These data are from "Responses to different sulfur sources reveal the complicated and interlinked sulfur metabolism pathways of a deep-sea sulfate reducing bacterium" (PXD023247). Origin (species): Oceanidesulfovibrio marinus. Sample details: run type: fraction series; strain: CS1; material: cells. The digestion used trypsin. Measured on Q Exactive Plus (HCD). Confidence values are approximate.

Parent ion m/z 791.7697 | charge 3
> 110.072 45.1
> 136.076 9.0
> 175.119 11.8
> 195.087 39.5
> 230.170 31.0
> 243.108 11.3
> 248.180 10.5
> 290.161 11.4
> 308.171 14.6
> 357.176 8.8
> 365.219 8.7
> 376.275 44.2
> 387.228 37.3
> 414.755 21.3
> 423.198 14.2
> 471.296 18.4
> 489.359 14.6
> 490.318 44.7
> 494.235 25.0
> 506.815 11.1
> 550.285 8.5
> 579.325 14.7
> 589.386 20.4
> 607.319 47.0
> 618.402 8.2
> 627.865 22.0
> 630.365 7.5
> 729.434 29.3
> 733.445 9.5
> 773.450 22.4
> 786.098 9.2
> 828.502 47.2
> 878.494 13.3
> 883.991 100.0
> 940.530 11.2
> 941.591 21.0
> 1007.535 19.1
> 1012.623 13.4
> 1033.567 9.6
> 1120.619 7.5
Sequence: (+229.16)-HGIDALPGSLYEAAMELK(+229.16)
Match confidence: 0.60
Could also be: none found
Observed mass: 2372.287 Da
What each peak is:
- 376.275: y_1
- 489.359: y_2
- 618.402: y_3
- 786.098: parent-17^3+
- 110.072: imm(H)
- 136.076: imm(Y)
- 230.170: cleaved tag